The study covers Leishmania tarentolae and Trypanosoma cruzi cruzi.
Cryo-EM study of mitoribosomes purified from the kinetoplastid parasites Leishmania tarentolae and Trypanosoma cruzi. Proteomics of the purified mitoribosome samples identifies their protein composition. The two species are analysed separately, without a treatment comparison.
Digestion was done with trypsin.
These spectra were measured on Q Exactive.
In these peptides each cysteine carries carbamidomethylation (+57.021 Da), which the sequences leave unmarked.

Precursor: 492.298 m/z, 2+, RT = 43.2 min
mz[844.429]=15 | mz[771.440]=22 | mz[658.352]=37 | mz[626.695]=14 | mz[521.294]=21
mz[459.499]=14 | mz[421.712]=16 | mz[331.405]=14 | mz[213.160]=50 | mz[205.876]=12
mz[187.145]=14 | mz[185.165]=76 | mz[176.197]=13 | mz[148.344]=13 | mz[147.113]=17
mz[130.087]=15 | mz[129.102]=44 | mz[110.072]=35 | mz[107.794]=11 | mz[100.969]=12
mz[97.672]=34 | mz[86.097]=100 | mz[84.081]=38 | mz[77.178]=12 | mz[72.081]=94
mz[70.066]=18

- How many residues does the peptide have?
  The peptide has 9 residues.

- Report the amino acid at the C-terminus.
  Lysine, K.

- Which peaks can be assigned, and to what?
  147.113 [y_1 +K], 521.294 [y_5], 658.352 [y_6 +H], 771.440 [y_7 +L], 213.160 [b_2 +VL], 129.102 [y_1-H2O], 130.087 [y_1-NH3], 185.165 [a_2], 72.081 [immonium V], 84.081 [immonium K-NH3], 86.097 [immonium L/I], 110.072 [immonium H]

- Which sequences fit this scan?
  VLLHVSTSK
Est. probability: 0.99